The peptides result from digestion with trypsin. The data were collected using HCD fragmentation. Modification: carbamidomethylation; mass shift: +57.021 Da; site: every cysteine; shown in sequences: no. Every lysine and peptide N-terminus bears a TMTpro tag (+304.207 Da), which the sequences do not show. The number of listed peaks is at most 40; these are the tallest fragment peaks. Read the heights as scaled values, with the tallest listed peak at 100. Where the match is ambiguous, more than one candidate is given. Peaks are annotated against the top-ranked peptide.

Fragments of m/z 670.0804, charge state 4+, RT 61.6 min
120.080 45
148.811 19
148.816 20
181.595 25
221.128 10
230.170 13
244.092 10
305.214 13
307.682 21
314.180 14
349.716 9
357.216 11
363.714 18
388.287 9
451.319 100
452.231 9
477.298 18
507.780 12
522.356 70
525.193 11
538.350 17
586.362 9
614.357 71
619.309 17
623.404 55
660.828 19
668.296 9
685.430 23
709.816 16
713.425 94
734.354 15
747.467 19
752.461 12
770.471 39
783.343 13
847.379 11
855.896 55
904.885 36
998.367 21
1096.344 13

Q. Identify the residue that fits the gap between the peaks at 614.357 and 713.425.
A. Here the gap is 99.068, a match for valine (V) with its residue mass of 99.068.

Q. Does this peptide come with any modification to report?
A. Yep: phosphorylation on S8.

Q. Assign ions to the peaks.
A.
mz,ion
451.319,y1 +K
522.356,y2 +A
623.404,y3 +T
770.471,y4 +F
477.298,b2 +AT
614.357,b3 +H
307.682,b3^2
713.425,b4 +V
357.216,b4^2
668.296,b9^2
783.343,b11^2 +TE
847.379,b12^2 +Q
904.885,b13^2 +D
752.461,y4-18
619.309,b9-98^2
709.816,b10-18^2
855.896,b13-98^2
586.362,a3
685.430,a4
244.092,int EN
120.080,imm(F)
305.214,whole tag

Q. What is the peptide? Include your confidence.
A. ATHVPENS[+79.9663]DTEQDVFTAK
Probability: 98%

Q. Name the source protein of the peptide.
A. Zinc finger protein 106 (Znf106, O88466), residues 1374 to 1391; the same sequence is also encoded elsewhere (other genes: 1).

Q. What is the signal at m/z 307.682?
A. You are looking at b3^2 at m/z 307.682, which corresponds to the first 3 residues (ATH), charge 2+.

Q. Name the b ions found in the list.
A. b2, b3, b4, b9, b11, b12 and b13.